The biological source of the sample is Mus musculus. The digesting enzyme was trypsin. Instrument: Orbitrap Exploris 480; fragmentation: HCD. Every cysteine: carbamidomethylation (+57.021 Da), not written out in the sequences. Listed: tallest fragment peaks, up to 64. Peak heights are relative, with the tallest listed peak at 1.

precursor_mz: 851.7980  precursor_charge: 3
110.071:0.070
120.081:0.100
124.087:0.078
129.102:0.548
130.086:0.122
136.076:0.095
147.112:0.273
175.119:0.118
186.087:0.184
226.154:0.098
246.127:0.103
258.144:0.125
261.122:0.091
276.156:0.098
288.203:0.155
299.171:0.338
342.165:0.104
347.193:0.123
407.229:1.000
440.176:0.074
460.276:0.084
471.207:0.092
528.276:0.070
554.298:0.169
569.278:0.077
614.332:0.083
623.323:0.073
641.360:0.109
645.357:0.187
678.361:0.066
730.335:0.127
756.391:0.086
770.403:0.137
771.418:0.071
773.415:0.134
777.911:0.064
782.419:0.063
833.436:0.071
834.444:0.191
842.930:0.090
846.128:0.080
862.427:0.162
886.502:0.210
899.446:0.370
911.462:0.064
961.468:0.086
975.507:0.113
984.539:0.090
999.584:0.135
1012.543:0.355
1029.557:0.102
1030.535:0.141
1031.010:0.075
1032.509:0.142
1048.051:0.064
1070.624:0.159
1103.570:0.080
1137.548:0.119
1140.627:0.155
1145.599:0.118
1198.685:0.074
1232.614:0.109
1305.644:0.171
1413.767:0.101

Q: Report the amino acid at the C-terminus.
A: The residue is lysine (K).

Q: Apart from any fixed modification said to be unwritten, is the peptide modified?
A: No, nothing to report.

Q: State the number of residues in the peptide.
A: It contains 22 residues.

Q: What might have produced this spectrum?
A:
  LREEIEELKSQQALLQGQLAEK (confidence 0.99)

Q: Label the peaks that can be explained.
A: 129.102 y1-H2O+; 130.086 y1-NH3+; 147.112 y1+; 258.144 y2-H2O+; 276.156 y2+; 299.171 int(LQG); 347.193 y3+; 460.276 y4+; 528.276 b4+; 614.332 b10++; 641.360 b5+; 645.357 y6+; 678.361 b11++; 756.391 y7-NH3+; 770.403 b6+; 773.415 y7+; 777.911 b13++; 834.444 b14++; 846.128 precursor-NH3+++; 886.502 y8+; 899.446 b7+; 984.539 a8+; 999.584 y9+; 1012.543 b8+; 1070.624 y10+; 1140.627 b9+; 1198.685 y11+; 1413.767 y13+